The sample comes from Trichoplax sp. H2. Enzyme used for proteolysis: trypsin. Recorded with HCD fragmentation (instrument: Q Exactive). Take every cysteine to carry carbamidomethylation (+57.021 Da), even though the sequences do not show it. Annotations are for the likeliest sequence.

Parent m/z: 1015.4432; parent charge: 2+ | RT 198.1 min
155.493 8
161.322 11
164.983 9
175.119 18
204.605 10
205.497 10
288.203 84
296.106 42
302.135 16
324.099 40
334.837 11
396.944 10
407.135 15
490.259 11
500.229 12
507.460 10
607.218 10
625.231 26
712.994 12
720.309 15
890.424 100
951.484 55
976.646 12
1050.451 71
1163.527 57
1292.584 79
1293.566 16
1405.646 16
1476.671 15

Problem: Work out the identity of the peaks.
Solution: 890.42 is y8, 288.20 is y2, 1292.58 is y11, 1050.45 is y9, 1163.53 is y10, 296.11 is a2, 324.10 is b2, 625.23 is b5, 175.12 is y1, 302.14 is int(TEA), 1405.65 is y12, 1476.67 is y13, 720.31 is b6-H2O, 407.14 is b3-H2O, 490.26 is y4, 607.22 is b5-H2O

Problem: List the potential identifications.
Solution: CYTEAIELCPSSESDIR
Chance of being right: 99%

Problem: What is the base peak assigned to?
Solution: m/z 890.424, ion y8, the last 8 residues (PSSESDIR), charge 1+.